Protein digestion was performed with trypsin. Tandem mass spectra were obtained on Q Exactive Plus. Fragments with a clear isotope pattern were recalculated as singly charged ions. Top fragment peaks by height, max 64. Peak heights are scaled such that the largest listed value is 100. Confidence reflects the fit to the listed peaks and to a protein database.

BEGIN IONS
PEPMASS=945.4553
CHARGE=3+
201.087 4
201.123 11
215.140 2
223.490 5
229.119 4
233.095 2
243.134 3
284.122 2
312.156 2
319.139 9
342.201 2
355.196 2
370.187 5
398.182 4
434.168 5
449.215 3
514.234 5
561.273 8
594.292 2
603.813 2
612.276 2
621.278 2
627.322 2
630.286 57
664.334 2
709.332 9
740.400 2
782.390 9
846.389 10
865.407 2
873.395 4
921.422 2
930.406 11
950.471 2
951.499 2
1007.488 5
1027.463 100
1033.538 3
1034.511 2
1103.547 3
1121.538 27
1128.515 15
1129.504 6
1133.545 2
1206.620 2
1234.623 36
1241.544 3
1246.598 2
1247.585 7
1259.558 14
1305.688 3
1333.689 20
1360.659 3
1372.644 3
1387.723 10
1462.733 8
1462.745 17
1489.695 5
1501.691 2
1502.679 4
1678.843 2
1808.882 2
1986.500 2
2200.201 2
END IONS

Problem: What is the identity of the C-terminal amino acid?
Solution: It is tyrosine (Y).

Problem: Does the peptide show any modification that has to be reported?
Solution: No, there is none to report.

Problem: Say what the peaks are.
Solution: y2 +HY at 319.139, y3 +D at 434.168, y5 +PV at 630.286, y7 +GW at 873.395, y8 +G at 930.406, y9 +P at 1027.463, y9++ at 514.234, y10 +T at 1128.515, y11 +M at 1259.558, y12 +L at 1372.644, y13 +E at 1501.691, b2 +SL at 201.123, b6 at 782.390, b8 +PA at 950.471, b9 +G at 1007.488, b10 +N at 1121.538, b10++ at 561.273, b11 +L at 1234.623, b12 +V at 1333.689, b13 +E at 1462.733, y5-H2O at 612.276, y11-H2O at 1241.544, y11-H2O++ at 621.278, a11 at 1206.620, a12 at 1305.688, internal EL-CO at 215.140, internal VE at 229.119, internal MT at 233.095, internal EL at 243.134, internal DPA at 284.122, internal PVD at 312.156, internal LVE at 342.201, internal PGGW at 398.182, internal PVDH at 449.215

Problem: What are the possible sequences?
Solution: SLYFRDPAGNLVELMTPGGWPVDHY
Probability: 99%

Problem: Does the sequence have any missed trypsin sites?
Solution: The number of missed sites is 1: after R5.

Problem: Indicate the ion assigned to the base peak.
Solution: The ion y9 gives the peak at m/z 1027.463; it corresponds to the last 9 residues (PGGWPVDHY), charge 1+.